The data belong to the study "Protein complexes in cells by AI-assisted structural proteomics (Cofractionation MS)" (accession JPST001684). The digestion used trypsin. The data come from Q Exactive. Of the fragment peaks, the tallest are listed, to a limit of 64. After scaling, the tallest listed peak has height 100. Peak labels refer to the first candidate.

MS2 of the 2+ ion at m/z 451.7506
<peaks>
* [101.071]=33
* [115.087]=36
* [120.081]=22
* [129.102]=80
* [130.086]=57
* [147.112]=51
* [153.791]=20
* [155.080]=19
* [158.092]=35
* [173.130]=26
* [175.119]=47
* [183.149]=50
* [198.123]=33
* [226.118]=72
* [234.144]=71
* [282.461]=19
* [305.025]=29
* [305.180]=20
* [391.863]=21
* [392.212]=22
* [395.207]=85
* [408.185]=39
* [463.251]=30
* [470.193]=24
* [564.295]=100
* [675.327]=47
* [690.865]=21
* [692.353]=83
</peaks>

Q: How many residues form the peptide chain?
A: The peptide is 9 residues long.

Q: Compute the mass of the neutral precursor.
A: Neutral mass: 901.487 Da; formula: (m/z − 1.00728) × 2.

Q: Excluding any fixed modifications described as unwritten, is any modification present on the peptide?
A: No, none to report.

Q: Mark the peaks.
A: y1 +K = 147.112 | y2 +S = 234.144 | y3 +A = 305.180 | y4 +S = 392.212 | y5 +A = 463.251 | y6 +T = 564.295 | y7 +Q = 692.353 | y8²⁺ +P = 395.207 | y1-H2O = 129.102 | y1-NH3 = 130.086 | y7-NH3 = 675.327 | a2 = 183.149 | int. PQ-CO = 198.123 | int. PQ = 226.118 | imm. Q = 101.071

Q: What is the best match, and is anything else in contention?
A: LPQTASASK
Match probability: 99%

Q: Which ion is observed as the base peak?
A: You are looking at y6 at m/z 564.295, which corresponds to the last 6 residues (TASASK), charge 1+.